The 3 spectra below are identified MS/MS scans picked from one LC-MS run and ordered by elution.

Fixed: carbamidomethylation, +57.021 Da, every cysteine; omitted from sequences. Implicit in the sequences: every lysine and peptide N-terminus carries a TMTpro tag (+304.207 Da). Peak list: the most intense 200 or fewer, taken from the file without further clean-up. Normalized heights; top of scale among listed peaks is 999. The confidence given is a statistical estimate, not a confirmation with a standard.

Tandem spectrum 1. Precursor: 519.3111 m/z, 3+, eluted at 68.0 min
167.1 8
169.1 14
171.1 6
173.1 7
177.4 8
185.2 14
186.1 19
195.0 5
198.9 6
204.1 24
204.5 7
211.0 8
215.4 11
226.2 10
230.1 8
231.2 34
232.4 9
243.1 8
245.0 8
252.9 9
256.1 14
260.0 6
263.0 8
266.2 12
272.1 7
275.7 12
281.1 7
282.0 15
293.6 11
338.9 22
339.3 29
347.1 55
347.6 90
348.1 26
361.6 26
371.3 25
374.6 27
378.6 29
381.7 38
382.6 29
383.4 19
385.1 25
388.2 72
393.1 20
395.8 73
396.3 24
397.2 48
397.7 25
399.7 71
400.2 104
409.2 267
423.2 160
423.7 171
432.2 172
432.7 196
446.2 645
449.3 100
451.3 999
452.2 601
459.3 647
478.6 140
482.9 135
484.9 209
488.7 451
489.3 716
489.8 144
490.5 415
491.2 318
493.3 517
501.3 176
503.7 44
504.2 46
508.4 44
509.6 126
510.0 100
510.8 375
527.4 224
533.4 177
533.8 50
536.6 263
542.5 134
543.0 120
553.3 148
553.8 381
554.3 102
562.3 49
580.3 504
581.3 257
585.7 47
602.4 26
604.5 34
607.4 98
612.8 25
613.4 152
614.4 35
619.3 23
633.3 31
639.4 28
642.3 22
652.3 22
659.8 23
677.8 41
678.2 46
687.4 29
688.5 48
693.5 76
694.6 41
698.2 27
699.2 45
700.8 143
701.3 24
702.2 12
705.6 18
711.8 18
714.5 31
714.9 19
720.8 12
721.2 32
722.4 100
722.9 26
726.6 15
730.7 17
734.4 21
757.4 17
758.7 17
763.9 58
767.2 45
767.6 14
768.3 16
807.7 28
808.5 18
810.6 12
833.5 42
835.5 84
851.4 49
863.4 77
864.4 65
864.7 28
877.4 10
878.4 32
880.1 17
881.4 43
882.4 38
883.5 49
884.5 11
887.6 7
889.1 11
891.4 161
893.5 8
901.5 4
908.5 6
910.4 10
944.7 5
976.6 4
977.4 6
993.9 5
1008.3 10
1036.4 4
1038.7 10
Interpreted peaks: 451.3 [y1+], 489.3 [b7++], 580.3 [y2+], 553.8 [b8++], 491.2 [b2+], 581.3 [y2+ isotope], 533.4 [y7++], 432.2 [b6++], 423.2 [b6-H2O++], 863.4 [b6+], 693.5 [y3+], 851.4 [y5+], 694.6 [y3+ isotope], 604.5 [b3+]
Possible peptides: {"DALTSAIEK": 0.90}
Modified residues: only the fixed ones; Matched intensity: 28%

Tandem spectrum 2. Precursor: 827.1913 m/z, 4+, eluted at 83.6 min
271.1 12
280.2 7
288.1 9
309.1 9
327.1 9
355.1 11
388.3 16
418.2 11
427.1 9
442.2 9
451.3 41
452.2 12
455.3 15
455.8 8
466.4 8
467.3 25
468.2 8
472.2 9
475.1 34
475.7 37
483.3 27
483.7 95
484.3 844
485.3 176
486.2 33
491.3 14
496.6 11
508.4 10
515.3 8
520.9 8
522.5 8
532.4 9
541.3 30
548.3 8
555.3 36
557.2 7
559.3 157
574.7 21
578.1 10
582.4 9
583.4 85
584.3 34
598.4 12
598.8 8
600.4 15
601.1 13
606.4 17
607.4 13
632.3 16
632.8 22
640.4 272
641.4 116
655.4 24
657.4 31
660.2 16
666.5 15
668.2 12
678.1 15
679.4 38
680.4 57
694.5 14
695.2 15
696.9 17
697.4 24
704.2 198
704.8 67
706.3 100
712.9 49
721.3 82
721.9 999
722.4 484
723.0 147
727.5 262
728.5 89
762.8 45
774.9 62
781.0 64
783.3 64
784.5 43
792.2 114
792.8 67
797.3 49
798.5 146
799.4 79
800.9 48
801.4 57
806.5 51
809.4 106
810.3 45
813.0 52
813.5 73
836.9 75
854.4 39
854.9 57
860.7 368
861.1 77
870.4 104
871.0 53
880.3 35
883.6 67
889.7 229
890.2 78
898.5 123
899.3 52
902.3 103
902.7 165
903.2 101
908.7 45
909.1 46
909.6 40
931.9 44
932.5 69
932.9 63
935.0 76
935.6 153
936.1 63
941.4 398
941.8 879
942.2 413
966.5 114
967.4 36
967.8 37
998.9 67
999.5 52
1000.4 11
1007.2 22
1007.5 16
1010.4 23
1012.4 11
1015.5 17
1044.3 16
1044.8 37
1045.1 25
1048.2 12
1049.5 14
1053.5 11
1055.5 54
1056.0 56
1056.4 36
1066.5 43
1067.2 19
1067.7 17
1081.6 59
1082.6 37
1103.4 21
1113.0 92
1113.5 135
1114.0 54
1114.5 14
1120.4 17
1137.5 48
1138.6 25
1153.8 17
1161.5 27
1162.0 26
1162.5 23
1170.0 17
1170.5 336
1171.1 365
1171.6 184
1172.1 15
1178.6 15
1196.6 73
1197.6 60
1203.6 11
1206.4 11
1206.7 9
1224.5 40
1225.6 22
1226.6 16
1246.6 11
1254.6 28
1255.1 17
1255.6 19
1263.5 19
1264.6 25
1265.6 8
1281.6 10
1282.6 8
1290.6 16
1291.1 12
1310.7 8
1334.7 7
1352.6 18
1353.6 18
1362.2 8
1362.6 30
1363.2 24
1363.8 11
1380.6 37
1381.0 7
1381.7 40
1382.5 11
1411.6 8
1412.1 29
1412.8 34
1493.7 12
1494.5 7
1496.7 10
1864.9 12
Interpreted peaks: 721.9 [b7++], 484.3 [y4+], 1171.1 [b15++], 640.4 [y6+], 727.5 [y7+], 485.3 [y4+ isotope], 798.5 [y8+], 1113.5 [b14++], 641.4 [y6+ isotope], 966.5 [y10+], 870.4 [b10++], 483.7 [y10++], 728.5 [y7+ isotope], 583.4 [y5+], 799.4 [y8+ isotope], 935.0 [b11++], 1196.6 [y12+], 932.5 [y18++], 1197.6 [y12+ isotope], 1081.6 [y11+], 1082.6 [y11+ isotope], 967.4 [y10+ isotope], 584.3 [y5+ isotope], 541.3 [y11++], 1254.6 [b17++], 467.3 [y4-NH3+], 655.4 [y13++], 1010.4 [b6+], 468.2 [y4-NH3+ isotope]
Possible peptides: {"WDSDTTKPSLEQLDDPAASGVPVLR": 0.99}
Modified residues: only the fixed ones; Matched intensity: 33%

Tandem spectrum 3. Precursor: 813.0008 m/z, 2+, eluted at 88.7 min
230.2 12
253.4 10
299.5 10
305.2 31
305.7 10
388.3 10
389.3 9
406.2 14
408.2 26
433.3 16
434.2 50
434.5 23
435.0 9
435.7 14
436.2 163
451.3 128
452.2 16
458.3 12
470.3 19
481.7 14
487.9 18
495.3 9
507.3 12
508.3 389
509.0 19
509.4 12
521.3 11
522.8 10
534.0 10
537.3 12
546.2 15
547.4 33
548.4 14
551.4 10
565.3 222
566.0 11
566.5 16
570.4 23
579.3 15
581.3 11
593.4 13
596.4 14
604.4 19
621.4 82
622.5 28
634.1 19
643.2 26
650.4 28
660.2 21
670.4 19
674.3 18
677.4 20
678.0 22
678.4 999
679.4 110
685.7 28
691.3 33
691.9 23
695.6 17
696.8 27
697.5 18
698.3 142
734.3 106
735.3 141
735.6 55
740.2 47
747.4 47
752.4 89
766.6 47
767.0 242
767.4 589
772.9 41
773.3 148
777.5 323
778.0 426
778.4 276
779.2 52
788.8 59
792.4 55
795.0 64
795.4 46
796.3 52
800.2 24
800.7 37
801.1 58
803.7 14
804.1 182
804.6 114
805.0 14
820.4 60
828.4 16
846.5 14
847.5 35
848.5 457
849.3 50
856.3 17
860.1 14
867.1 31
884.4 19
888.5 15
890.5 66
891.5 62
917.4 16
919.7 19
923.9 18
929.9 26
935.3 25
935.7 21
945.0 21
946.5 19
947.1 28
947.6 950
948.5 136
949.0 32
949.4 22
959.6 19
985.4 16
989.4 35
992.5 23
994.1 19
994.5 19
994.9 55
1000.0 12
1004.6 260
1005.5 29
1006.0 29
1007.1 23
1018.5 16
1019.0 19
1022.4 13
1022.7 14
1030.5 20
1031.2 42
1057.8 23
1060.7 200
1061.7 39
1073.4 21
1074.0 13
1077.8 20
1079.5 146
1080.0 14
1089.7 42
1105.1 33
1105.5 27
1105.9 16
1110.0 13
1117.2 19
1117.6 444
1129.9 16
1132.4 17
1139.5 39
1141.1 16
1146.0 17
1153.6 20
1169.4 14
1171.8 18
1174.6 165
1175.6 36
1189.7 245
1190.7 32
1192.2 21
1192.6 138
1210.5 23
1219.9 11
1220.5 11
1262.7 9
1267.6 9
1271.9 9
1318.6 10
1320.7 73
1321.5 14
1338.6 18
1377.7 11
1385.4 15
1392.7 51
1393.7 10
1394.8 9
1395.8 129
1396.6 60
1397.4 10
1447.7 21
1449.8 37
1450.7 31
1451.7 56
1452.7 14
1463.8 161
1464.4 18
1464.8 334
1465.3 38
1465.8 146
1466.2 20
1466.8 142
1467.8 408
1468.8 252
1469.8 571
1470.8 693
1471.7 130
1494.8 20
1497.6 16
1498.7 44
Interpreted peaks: 678.4 [y4+], 947.6 [y7+], 848.5 [b5+], 1117.6 [b8+], 508.3 [y2+], 777.5 [y5+], 1004.6 [b7+], 1189.7 [y9+], 565.3 [b2+], 1060.7 [y8+], 804.1 [precursor-H2O++], 1174.6 [b9+], 436.2 [b1+], 735.3 [b4+], 948.5 [y7+ isotope], 451.3 [y1+], 679.4 [y4+ isotope], 621.4 [y3+], 890.5 [y6+], 849.3 [b5+ isotope], 1089.7 [a8+], 1061.7 [y8+ isotope], 1175.6 [b9+ isotope], 547.4 [b2-H2O+], 1190.7 [y9+ isotope], 1005.5 [b7+ isotope], 622.5 [y3+ isotope], 650.4 [a3+], 408.2 [a1+], 452.2 [y1+ isotope], 548.4 [b2-H2O+ isotope]
Possible peptides: {"MELGLVGLGK": 0.99}
Modified residues: only the fixed ones; Matched intensity: 41%

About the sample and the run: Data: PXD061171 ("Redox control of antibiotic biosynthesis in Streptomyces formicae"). Source species: Streptomyces formicae. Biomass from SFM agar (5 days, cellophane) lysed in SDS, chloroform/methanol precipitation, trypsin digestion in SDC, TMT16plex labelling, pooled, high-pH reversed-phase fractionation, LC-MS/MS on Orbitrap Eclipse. The sample: material: whole-cell biomass; medium: SFM agar; time: 5 days growth. Cleavage enzyme: trypsin. Instrument: Orbitrap Eclipse; fragmentation: CID. Fragment masses are of low resolution, good to about 0.5 m/z.